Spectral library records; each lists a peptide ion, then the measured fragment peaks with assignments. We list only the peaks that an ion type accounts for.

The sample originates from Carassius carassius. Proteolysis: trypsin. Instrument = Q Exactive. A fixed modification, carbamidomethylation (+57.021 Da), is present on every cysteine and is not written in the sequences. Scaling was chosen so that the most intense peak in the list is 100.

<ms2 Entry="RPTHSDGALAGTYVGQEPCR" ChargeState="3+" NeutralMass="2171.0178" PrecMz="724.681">
<mz>376.176 411.695 432.201 468.236 503.752 574.285 582.793 655.319 664.321 694.321 746.322 822.383 845.392 935.460 1006.497 1008.452 1063.536 1109.495 1146.560 1166.520 1237.550</mz>
<ab>9 52 22 31 21 6 6 10 7 10 100 14 54 8 10 12 22 9 70 15 10</ab>
<ann>"b7(2+)" "b8(2+)" "y3" "b9(2+)" "b10(2+)" "b12-17(2+)" "b12(2+)" "b13-18(2+)" "b13(2+)" "b6" "y6" "b8" "y7" "b9" "b10" "y8" "b11" "y9" "b12-18" "y10" "y11"</ann>
</ms2>
Confidence in the match: 99%

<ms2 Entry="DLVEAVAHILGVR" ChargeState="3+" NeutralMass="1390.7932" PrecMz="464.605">
<mz>171.113 175.119 201.087 201.123 209.103 229.118 282.145 300.155 331.208 347.723 383.239 444.290 468.291 532.812 557.378 694.433 765.470 864.540 935.579 1046.609 1163.685</mz>
<ab>3 5 3 100 4 48 3 21 12 22 16 23 21 7 48 52 76 15 25 31 34</ab>
<ann>"internal-AV" "y1" "internal-EA" "a2" "internal-AH" "b2" "internal-VEA-18" "internal-VEA" "y3" "y6(2+)" "y7(2+)" "y4" "y9(2+)" "y10(2+)" "y5" "y6" "y7" "y8" "y9" "y10-18" "y11"</ann>
</ms2>
Confidence in the match: 99%